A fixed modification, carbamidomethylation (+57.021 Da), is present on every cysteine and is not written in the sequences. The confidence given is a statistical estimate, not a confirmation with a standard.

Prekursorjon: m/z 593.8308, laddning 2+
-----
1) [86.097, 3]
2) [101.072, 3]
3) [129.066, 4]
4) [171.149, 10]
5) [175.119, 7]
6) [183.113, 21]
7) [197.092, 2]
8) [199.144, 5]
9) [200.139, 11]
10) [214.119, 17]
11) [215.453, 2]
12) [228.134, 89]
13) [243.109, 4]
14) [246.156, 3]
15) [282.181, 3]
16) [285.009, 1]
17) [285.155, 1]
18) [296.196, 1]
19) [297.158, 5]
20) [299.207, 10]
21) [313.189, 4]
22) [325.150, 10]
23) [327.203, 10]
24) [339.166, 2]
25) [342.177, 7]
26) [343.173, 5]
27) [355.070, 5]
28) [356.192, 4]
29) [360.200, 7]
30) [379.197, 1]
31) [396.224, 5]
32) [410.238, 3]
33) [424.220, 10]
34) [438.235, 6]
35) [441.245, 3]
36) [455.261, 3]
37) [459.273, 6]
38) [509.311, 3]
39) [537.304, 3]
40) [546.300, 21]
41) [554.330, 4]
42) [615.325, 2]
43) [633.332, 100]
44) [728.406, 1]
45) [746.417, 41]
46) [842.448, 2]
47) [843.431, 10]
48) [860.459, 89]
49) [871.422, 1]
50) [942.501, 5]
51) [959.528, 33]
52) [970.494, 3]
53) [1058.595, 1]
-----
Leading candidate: GAVVNISSVNAR [0.99]
Formula: C49H87N17O17 | Theoretical neutral mass: 1185.6466 Da | Precursor mass error: +0.4 ppm | Share of listed intensity explained: 84% | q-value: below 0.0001 | Protein's organism: Frankia alni | Precursor neutral mass: 1185.647 Da
Peak assignments:
633.33: y6+
228.13: b3+
860.46: y8+
746.42: y7+
959.53: y9+
546.30: y5+
214.12: int(VN)
200.14: a3+
424.22: b5-NH3+
171.15: int(VV-CO)
327.20: b4+
299.21: a4+
843.43: y8-NH3+
360.20: y3+
175.12: y1+
459.27: y4+
199.14: int(VV)
942.50: y9-NH3+
343.17: y3-NH3+
129.07: b2+
313.19: int(VVN)
554.33: b6+
86.10: immonium L/I
246.16: y2+
537.30: b6-NH3+
101.07: a2+
441.25: b5+
615.33: y6-H2O+
842.45: y8-H2O+
1058.60: y10+
285.16: int(VNA)

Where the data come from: Sample source (organism): Frankia alni ACN14a. Sample conditions: strain: ACN14a. Proteolytic enzyme: trypsin. Which instrument? Q Exactive.